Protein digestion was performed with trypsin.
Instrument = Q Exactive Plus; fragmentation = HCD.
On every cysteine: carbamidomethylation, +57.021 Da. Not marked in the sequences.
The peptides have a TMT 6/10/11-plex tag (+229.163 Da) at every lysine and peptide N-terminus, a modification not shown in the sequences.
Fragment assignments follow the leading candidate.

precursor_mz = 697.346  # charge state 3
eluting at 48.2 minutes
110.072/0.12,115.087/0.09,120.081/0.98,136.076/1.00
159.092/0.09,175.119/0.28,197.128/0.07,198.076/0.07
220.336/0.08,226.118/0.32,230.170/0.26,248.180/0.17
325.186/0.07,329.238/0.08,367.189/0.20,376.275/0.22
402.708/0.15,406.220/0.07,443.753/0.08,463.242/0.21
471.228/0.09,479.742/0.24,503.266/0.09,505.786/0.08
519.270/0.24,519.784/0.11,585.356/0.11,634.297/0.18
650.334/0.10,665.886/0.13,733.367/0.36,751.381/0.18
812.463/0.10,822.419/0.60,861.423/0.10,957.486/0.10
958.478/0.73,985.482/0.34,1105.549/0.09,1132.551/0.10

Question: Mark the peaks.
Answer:
* 175.119 = y1 +R
* 519.270 = y5
* 634.297 = y6 +D
* 733.367 = y7 +V
* 367.189 = y7++
* 861.423 = y8 +Q
* 958.478 = y9 +P
* 479.742 = y9++
* 1105.549 = y10 +F
* 503.266 = b3 +GSE
* 650.334 = b4 +F
* 751.381 = b5 +T
* 822.419 = b6 +A
* 985.482 = b7 +Y
* 1132.551 = b8 +F
* 471.228 = y9-NH3++
* 957.486 = a7
* 226.118 = int PQ
* 325.186 = int PQV
* 120.081 = imm F
* 136.076 = imm Y
* 230.170 = tag ion

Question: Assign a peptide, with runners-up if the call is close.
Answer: GSEFTAYFPQVDMAAAR
ID confidence: very high
Runners-up: none found